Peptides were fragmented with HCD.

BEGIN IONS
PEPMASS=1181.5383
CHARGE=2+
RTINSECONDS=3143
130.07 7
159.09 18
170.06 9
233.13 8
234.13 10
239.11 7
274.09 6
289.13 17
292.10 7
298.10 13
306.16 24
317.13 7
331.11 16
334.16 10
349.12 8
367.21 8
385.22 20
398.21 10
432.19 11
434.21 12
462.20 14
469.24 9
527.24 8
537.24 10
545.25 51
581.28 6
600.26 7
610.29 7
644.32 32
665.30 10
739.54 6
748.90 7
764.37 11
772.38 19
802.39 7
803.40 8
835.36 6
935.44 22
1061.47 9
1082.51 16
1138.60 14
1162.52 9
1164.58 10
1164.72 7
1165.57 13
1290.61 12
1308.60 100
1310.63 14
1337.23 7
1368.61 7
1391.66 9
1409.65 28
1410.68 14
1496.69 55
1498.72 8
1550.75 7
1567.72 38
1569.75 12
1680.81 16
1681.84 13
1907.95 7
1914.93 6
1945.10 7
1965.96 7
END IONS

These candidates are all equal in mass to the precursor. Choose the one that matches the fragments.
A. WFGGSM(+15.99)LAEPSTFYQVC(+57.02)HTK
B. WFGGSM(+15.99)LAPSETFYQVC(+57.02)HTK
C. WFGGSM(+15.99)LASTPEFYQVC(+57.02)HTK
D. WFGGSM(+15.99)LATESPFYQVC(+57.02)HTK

The peptide is WFGGSM(+15.99)LASTPEFYQVC(+57.02)HTK (C).

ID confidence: 99%
Fragment annotation: 385.22: y3+ | 545.25: y4+ | 644.32: y5+ | 772.38: y6+ | 935.44: y7+ | 1082.51: y8+ | 1308.60: y10+ | 1409.65: y11+ | 1496.69: y12+ | 1567.72: y13+ | 1680.81: y14+ | 334.16: b2+ | 367.21: y3-H2O+ | 527.24: y4-H2O+ | 802.39: b8-CH4SO+ | 306.16: a2+ | 239.11: internal-HT | 274.09: internal-GSM(+15.99)-H2O | 292.10: internal-GSM(+15.99) | 298.10: internal-C(+57.02)H | 349.12: internal-GGSM(+15.99) | 665.30: internal-PEFYQ | 159.09: imm. W